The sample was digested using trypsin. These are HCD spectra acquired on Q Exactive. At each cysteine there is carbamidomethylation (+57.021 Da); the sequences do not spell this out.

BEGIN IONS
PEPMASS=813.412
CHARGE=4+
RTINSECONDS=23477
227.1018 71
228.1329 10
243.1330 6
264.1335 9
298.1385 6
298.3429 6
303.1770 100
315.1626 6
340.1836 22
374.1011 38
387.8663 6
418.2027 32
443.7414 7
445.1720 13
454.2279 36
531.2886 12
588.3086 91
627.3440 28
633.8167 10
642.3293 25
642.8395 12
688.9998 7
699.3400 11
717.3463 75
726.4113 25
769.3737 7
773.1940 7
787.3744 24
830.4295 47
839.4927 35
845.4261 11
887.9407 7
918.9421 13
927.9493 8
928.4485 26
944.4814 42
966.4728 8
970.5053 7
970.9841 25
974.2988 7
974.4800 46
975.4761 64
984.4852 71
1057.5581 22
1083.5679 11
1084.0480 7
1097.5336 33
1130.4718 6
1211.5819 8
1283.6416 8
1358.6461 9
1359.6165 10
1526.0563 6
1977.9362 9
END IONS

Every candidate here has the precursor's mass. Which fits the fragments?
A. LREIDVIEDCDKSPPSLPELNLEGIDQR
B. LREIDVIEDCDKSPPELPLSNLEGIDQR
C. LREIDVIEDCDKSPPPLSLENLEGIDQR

A - LREIDVIEDCDKSPPSLPELNLEGIDQR. Matched b and y ions by option: 19 for A, 14 for B and 14 for C.

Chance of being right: 0.99
Peak labels: {"303.1770": "y(2) +QR", "418.2027": "y(3) +D", "531.2886": "y(4) +I", "588.3086": "y(5) +G", "717.3463": "y(6) +E", "830.4295": "y(7) +L", "944.4814": "y(8) +N", "1057.5581": "y(9) +L", "1283.6416": "y(11) +PE", "642.3293": "y(11)++", "627.3440": "b(5)", "726.4113": "b(6) +V", "839.4927": "b(7) +I", "1083.5679": "b(9) +ED", "787.3744": "b(13)++", "927.9493": "b(16)++ +PPS", "984.4852": "b(17)++ +L", "1097.5336": "b(19)++ +PE", "845.4261": "b(22)+++ +LNL", "699.3400": "y(6)-H2O", "633.8167": "y(11)-NH3++", "918.9421": "b(16)-H2O++", "975.4761": "b(17)-H2O++", "227.1018": "internal PE", "228.1329": "internal LN", "243.1330": "internal EI", "340.1836": "internal LPE", "454.2279": "internal PELN"}